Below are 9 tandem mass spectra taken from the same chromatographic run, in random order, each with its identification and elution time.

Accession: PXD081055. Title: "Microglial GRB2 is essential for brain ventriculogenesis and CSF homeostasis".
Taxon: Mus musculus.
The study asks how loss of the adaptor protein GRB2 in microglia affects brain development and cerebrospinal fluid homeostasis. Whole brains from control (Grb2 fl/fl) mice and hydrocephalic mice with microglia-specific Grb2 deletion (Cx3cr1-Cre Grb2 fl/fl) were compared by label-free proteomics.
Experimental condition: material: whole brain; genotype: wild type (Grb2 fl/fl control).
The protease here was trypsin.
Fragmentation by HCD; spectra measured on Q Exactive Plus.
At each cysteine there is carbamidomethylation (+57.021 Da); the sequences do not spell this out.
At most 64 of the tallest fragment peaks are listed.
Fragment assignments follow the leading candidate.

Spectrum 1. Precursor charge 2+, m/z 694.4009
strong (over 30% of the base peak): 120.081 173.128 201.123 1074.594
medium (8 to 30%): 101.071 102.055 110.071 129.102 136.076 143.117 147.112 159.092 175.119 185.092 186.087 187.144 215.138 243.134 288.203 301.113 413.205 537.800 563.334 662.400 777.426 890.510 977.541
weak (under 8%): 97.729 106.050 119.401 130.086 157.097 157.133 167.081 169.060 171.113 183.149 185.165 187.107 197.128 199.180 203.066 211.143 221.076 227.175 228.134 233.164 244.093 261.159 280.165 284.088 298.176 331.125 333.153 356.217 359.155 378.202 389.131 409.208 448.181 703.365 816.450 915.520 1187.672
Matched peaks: {"Imm-Q": 101.071, "Imm-F": 120.081, "int PS-CO": 157.097, "int PS-H2O": 167.081, "a2": 173.128, "y1": 175.119, "int IP-CO": 183.149, "int PS": 185.092, "b2": 201.123, "int IP": 211.143, "int IPS-H2O": 280.165, "y2": 288.203, "int IPS": 298.176, "int PSLD": 413.205, "y9^2": 537.800, "y4": 563.334, "y5": 662.400, "y6": 777.426, "y7": 890.510, "y8": 977.541, "y9": 1074.594, "y10": 1187.672}
Ranking:
#1 TVIPSLDVFQLR (firm)
Eluted at 147.4 min

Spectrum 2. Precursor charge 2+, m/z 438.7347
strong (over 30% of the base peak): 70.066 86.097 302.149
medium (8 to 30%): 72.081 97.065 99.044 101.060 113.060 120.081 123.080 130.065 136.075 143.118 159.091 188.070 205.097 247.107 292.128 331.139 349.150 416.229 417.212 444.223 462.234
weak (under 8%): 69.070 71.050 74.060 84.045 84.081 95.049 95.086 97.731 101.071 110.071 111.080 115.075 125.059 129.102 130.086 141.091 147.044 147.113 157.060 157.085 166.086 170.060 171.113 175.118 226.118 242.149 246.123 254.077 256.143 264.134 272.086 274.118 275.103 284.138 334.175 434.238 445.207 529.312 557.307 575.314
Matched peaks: {"Imm-P": 70.066, "Imm-Q-NH3": 84.045, "Imm-L/I": 86.097, "a1": 101.071, "Imm-Y": 136.075, "int GI-CO": 143.118, "Imm-W": 159.091, "int GI": 171.113, "y1": 205.097, "a2": 264.134, "b2-H2O": 274.118, "b2-NH3": 275.103, "y2-H2O": 284.138, "b2": 292.128, "y2": 302.149, "b3-H2O": 331.139, "int YGI": 334.175, "b3": 349.150, "a4": 434.238, "b4-H2O": 444.223, "b4-NH3": 445.207, "b4": 462.234, "b5-H2O": 557.307, "b5": 575.314}
Ranking:
#1 QYGIIPW (firm)
Eluted at 140.3 min

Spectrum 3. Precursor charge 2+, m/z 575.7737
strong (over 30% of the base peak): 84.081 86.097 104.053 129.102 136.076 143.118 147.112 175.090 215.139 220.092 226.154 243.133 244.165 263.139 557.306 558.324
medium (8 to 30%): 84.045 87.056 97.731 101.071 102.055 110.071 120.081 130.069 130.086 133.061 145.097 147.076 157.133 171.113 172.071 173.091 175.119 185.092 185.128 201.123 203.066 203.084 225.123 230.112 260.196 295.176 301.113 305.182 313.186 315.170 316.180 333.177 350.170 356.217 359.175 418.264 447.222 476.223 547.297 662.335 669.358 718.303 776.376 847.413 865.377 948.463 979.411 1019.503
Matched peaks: {"Imm-E-H2O": 84.045, "Imm-K-NH3": 84.081, "Imm-L/I": 86.097, "Imm-N": 87.056, "Imm-E": 102.055, "Imm-M": 104.053, "y1-H2O": 129.102, "y1-NH3": 130.086, "y1": 147.112, "a2": 175.090, "y2-NH3": 201.123, "b2": 203.084, "y3": 305.182, "y4": 418.264, "y6": 662.335, "y7": 776.376, "y8": 847.413, "y9": 948.463, "y10": 1019.503}
Ranking:
#1 MATANEDLSAK (firm)
Eluted at 31.2 min

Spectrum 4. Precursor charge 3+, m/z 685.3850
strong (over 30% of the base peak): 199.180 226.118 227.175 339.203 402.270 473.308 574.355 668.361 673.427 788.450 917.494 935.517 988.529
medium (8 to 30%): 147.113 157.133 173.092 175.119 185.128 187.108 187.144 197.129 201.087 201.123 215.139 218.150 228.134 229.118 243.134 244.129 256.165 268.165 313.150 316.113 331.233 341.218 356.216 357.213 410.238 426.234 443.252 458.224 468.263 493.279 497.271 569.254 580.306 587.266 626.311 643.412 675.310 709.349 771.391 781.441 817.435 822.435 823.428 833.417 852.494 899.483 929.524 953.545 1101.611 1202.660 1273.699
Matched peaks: {"y1": 147.113, "int LA-CO": 157.133, "int AT": 173.092, "int LA": 185.128, "int TL-CO": 187.144, "int TL-H2O": 197.129, "a2": 199.180, "int AE": 201.087, "y2-NH3": 201.123, "int TL": 215.139, "y2": 218.150, "int PQ": 226.118, "b2": 227.175, "int LE": 243.134, "int TAA": 244.129, "int AAL": 256.165, "int SPQ": 313.150, "int AED": 316.113, "y3": 331.233, "int PQL": 339.203, "b3": 356.216, "int ATLA": 357.213, "y4": 402.270, "int PQLA": 410.238, "int SPQL": 426.234, "b4": 443.252, "y5": 473.308, "y6": 574.355, "b6": 668.361, "y7": 673.427, "b7": 781.441, "y8": 788.450, "y9-H2O": 899.483, "y9": 917.494, "b9-H2O": 935.517, "y10": 988.529, "y11": 1101.611, "y12": 1202.660, "y13": 1273.699}
Ranking:
#1 LLESPQLATLAEDVTAALAK (firm)
Eluted at 165.0 min

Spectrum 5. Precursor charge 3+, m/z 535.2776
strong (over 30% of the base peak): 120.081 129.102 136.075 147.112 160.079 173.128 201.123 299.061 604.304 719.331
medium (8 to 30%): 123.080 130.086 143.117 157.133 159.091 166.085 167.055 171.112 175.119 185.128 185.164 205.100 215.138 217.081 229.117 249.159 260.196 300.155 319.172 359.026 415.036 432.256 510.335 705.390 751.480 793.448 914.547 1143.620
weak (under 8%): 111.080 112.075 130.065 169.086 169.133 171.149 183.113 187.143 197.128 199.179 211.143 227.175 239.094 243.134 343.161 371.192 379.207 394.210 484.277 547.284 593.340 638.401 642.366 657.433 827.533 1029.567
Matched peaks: {"y1-H2O": 129.102, "y1-NH3": 130.086, "Imm-Y": 136.075, "y1": 147.112, "y3^2": 187.143, "a2": 205.100, "y2": 260.196, "y4": 510.335, "y5": 638.401, "y6": 751.480, "y7": 914.547, "y8": 1029.567, "y9": 1143.620}
Ranking:
#1 MTDLNDYLQHILK (firm)
Eluted at 136.2 min

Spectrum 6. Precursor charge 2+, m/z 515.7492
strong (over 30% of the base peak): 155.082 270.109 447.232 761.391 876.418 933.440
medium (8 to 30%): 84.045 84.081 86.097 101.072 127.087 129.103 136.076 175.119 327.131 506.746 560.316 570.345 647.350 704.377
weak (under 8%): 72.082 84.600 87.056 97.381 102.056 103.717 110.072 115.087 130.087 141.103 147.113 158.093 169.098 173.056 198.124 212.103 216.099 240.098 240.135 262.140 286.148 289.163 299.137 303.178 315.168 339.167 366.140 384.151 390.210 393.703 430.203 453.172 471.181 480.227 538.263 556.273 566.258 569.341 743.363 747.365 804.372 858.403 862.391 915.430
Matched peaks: {"Imm-L/I": 86.097, "a2": 127.087, "b2": 155.082, "y1-NH3": 158.093, "int GD": 173.056, "y1": 175.119, "int SGA": 216.099, "b3": 270.109, "y3-NH3": 286.148, "a4": 299.137, "y3": 303.178, "int GGSL": 315.168, "b4": 327.131, "b5-H2O": 366.140, "b5": 384.151, "y4": 390.210, "y5-NH3": 430.203, "y5": 447.232, "b6-H2O": 453.172, "b6": 471.181, "p-H2O^2": 506.746, "y6": 560.316, "b7-H2O": 566.258, "y7": 647.350, "y9": 761.391, "y10-H2O": 858.403, "y10": 876.418, "y11-H2O": 915.430, "y11": 933.440}
Ranking:
#1 PGDGGSLGSGAR (firm)
Eluted at 20.3 min

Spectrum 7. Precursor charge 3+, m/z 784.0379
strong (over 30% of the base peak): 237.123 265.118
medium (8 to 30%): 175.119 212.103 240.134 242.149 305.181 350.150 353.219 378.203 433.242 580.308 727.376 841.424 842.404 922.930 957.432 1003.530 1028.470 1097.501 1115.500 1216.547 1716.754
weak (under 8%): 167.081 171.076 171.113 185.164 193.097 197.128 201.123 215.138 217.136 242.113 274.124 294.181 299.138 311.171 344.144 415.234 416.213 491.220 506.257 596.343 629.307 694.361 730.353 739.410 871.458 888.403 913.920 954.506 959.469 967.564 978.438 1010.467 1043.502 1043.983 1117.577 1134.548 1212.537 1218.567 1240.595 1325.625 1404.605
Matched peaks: {"a2": 237.123, "int LQ": 242.149, "b2": 265.118, "y3": 305.181, "b3": 378.203, "y4-H2O": 415.234, "y4-NH3": 416.213, "y4": 433.242, "b4": 506.257, "y5": 580.308, "y6": 727.376, "y7": 842.404, "y17-H2O^2": 913.920, "y17^2": 922.930, "y8": 957.432, "y18-NH3^2": 978.438, "b9": 1003.530, "y9-H2O": 1010.467, "y9": 1028.470, "y19^2": 1043.502, "y10-H2O": 1097.501, "y10": 1115.500, "b10": 1134.548, "y11": 1216.547, "b11-NH3": 1218.567, "y13": 1404.605, "y16": 1716.754}
Ranking:
#1 TYLQKPSQGMTSADDFFQGTK (firm)
Eluted at 94.2 min

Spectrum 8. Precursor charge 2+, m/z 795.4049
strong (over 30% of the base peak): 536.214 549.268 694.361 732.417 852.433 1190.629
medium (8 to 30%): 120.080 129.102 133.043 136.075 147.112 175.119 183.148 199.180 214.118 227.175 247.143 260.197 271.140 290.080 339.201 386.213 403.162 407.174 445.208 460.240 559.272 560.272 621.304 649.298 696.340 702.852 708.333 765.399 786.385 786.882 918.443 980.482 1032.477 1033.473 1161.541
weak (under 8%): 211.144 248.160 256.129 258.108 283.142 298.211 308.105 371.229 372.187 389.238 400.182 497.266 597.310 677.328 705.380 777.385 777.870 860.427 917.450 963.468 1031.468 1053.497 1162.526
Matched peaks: {"y1": 175.119, "b2": 214.118, "int SAP": 256.129, "b3": 271.140, "int PLQ": 339.201, "a4": 372.187, "y3": 386.213, "b4": 400.182, "y5": 597.310, "y6-NH3": 677.328, "y6": 694.361, "y7": 765.399, "p-NH3^2": 786.882, "y8": 852.433, "y9-NH3": 963.468, "y9": 980.482, "y11": 1190.629}
Ranking:
#1 VNGEPLQSAPPNPNR (firm)
Eluted at 43.9 min

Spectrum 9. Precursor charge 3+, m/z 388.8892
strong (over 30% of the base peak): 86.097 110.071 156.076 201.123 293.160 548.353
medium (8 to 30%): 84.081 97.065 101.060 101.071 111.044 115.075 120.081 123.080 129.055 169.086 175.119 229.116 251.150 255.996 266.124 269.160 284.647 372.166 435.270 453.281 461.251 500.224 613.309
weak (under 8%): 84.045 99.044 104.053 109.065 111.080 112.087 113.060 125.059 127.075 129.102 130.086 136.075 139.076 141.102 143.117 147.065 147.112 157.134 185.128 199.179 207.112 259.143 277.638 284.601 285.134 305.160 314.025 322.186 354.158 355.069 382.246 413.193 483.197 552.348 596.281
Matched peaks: {"Imm-Q-NH3": 84.045, "Imm-L/I": 86.097, "Imm-Q": 101.071, "Imm-H": 110.071, "Imm-F": 120.081, "y1": 156.076, "int AL-CO": 157.134, "int AL": 185.128, "a2": 207.112, "y2-H2O": 251.150, "int HQ": 266.124, "y2": 269.160, "int FH": 285.134, "b3-H2O": 354.158, "b3": 372.166, "y3": 382.246, "int FHQ": 413.193, "y4-H2O": 435.270, "y4": 453.281, "b4-NH3": 483.197, "b4": 500.224, "y5": 552.348, "b5-NH3": 596.281, "b5": 613.309}
Ranking:
#1 SFHQLVALLH (firm)
Eluted at 111.9 min